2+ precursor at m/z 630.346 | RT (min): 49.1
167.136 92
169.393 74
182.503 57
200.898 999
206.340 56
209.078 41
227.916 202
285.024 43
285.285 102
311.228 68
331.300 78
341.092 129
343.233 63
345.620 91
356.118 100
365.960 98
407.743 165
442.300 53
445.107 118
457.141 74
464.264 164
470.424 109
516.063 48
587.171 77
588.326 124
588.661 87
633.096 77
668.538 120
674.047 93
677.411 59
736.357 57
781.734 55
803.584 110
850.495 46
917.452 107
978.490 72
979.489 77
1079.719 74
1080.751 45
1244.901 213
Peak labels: none made
Match: not identified

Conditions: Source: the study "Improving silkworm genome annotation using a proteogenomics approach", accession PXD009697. Sample organism: Bombyx mori. Proteins extracted, separated by SDS-PAGE, in-gel digested; peptides analysed by shotgun nanoflow LC-MS/MS on an Ettan MDLC system coupled to an LTQ-Orbitrap. The peptides come from proteins digested with trypsin. For these measurements the instrument was LTQ Orbitrap.